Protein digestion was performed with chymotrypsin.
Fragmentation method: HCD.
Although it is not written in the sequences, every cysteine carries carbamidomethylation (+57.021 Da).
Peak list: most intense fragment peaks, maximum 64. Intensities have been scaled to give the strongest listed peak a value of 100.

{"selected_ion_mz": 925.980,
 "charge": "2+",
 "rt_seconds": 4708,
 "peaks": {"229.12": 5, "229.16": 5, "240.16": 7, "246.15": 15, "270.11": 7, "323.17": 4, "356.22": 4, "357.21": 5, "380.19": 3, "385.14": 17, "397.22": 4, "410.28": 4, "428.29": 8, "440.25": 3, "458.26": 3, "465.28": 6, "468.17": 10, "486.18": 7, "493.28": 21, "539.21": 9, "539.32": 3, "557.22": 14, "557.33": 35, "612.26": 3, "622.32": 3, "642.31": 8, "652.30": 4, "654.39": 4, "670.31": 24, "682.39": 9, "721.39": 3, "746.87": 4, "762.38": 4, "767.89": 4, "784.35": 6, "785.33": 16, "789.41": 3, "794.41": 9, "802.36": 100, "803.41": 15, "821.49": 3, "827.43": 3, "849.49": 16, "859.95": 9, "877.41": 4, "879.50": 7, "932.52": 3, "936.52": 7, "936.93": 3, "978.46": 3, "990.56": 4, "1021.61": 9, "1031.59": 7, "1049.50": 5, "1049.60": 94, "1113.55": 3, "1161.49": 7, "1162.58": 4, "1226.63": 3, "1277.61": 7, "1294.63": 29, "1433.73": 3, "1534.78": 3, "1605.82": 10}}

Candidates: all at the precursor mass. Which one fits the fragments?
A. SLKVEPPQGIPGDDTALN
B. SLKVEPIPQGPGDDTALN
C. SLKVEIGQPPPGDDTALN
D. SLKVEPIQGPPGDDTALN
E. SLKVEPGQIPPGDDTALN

A fits best.

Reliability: 0.99
Peak labels:
- 229.12: y2-NH3
- 246.15: y2
- 270.11: PGD internal
- 323.17: PPQ internal
- 357.21: KVE internal
- 380.19: PPQG internal
- 385.14: PGDD internal
- 410.28: b4-H2O
- 428.29: b4
- 486.18: PGDDT internal
- 493.28: PPQGI internal
- 539.32: b5-H2O
- 557.22: PGDDTA internal
- 557.33: b5
- 654.39: b6
- 767.89: b15^2
- 784.35: y8-H2O
- 785.33: y8-NH3
- 794.41: b16-H2O^2
- 802.36: y8
- 803.41: b16^2
- 859.95: b17^2
- 879.50: b8
- 936.52: b9
- 1021.61: a10
- 1031.59: b10-H2O
- 1049.60: b10
- 1277.61: y13-NH3
- 1294.63: y13
- 1433.73: b14
- 1534.78: b15
- 1605.82: b16